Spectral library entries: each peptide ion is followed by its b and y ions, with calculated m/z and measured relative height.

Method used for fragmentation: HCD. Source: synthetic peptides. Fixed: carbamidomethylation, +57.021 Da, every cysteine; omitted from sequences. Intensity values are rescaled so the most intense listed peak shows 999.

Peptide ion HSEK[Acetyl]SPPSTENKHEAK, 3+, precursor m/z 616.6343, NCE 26
mz=147.113 int=90 y1
mz=218.150 int=360 y2
mz=225.098 int=320 b2
mz=306.143 int=90 b5++
mz=347.193 int=70 y3
mz=354.669 int=100 b6++
mz=363.698 int=60 y6++
mz=403.196 int=60 b7++
mz=478.743 int=90 y8++
mz=484.251 int=230 y4
mz=524.246 int=60 b4
mz=619.312 int=999 y11++
mz=662.828 int=170 y12++
mz=726.389 int=150 y6
mz=747.881 int=180 y13++
mz=812.402 int=569 y14++
mz=815.876 int=779 b14++
mz=851.395 int=320 b15++
mz=855.432 int=100 y7
mz=855.918 int=619 y15++
mz=956.480 int=90 y8
mz=1043.512 int=180 y9
mz=1122.506 int=60 b10
mz=1140.564 int=310 y10
mz=1237.617 int=60 y11

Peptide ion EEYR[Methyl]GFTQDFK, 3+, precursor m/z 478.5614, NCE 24
mz=147.113 int=100 y1
mz=259.092 int=40 b2
mz=269.137 int=50 y4++
mz=294.181 int=579 y2
mz=319.661 int=190 y5++
mz=393.195 int=10 y6++
mz=409.208 int=210 y3
mz=506.764 int=370 y8++
mz=537.267 int=370 y4
mz=570.751 int=10 b9++
mz=588.296 int=639 y9++
mz=638.314 int=999 y5
mz=652.817 int=140 y10++
mz=785.383 int=40 y6
mz=796.362 int=40 b6
mz=842.404 int=80 y7

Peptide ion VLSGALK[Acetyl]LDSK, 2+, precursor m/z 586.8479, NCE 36
mz=147.113 int=50 y1
mz=213.160 int=400 b2
mz=234.145 int=300 y2
mz=300.192 int=40 b3
mz=349.172 int=190 y3
mz=373.226 int=30 y6++
mz=408.745 int=20 y7++
mz=428.250 int=30 b5
mz=462.256 int=370 y4
mz=632.361 int=450 y5
mz=745.445 int=290 y6
mz=816.483 int=120 y7
mz=873.504 int=280 y8
mz=960.536 int=999 y9
mz=1073.620 int=90 y10

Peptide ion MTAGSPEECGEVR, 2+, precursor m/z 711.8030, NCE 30
mz=175.119 int=30 y1
mz=233.095 int=120 b2
mz=274.187 int=80 y2
mz=304.133 int=20 b3
mz=361.154 int=30 b4
mz=448.186 int=50 b5
mz=460.251 int=30 y4
mz=488.214 int=370 y8++
mz=531.730 int=60 y9++
mz=595.759 int=30 y11++
mz=620.282 int=90 y5
mz=646.283 int=10 y12++
mz=749.325 int=120 y6
mz=878.367 int=70 y7
mz=975.420 int=999 y8
mz=1062.452 int=140 y9
mz=1119.474 int=310 y10
mz=1190.511 int=270 y11
mz=1291.558 int=50 y12